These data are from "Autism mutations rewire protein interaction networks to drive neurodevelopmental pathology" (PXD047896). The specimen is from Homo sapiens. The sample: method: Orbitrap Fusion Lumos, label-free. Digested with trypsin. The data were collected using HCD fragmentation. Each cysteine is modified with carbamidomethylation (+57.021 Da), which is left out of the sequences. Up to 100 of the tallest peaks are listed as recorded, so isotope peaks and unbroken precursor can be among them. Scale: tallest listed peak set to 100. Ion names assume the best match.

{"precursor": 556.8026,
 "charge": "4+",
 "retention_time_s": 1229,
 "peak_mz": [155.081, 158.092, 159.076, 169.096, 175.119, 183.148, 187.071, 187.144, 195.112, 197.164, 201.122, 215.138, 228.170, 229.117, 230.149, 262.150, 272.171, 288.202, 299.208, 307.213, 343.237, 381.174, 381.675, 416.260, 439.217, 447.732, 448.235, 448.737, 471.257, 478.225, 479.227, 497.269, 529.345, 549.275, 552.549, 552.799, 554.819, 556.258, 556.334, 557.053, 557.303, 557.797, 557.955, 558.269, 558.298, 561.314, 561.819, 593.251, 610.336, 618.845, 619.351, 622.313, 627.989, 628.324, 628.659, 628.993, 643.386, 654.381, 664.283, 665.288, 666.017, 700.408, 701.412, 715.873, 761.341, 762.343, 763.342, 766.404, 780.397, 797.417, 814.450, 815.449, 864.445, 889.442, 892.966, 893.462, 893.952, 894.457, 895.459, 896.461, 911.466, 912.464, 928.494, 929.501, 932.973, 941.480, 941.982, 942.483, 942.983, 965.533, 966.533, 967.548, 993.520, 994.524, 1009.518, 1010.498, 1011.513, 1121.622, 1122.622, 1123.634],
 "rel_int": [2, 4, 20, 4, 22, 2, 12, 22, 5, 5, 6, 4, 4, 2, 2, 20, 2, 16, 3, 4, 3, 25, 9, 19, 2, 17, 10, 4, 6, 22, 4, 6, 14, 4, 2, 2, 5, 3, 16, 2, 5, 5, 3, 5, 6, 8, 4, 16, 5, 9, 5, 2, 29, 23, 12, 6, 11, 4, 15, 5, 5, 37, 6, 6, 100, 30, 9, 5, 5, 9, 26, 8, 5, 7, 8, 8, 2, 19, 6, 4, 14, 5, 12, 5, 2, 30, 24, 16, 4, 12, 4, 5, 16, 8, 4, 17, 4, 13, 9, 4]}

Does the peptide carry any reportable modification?
None to report.

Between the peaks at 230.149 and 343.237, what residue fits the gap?
The distance between the peaks is 113.088, which fits the residue mass of leucine or isoleucine (L/I), 113.084.

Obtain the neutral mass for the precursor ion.
The neutral mass is 2223.181 Da, from (m/z − 1.00728) × 4.

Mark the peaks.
{"761.341": "y7", "762.343": "y7 isotope", "941.480": "y17++", "627.989": "y17+++", "381.174": "y7++", "941.982": "y17++ isotope", "628.324": "y17+++ isotope", "187.144": "internal-TL-CO", "175.119": "y1", "478.225": "y4", "262.150": "y2", "159.076": "internal-AD-CO", "593.251": "y5", "942.483": "y17++ 2nd isotope", "664.283": "y6", "187.071": "internal-AD", "628.659": "y17+++ 2nd isotope", "381.675": "y7++ isotope", "763.342": "y7 2nd isotope", "618.845": "b11++", "893.462": "y16++ isotope", "892.966": "y16++", "889.442": "y8", "628.993": "y17+++ 3rd isotope", "665.288": "y6 isotope", "610.336": "b6-H2O", "619.351": "b11++ isotope", "864.445": "y15++", "554.819": "b10++", "169.096": "internal-PA", "942.983": "y17++ 3rd isotope", "158.092": "y1-NH3", "215.138": "internal-TL", "479.227": "y4 isotope", "228.170": "internal-VK", "343.237": "b3", "155.081": "internal-PG", "932.973": "y17-NH3++", "552.799": "prec-NH3++++ isotope", "552.549": "prec-NH3++++", "230.149": "b2"}

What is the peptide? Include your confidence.
KTLPGMNRPIQVKPADSESR (99%)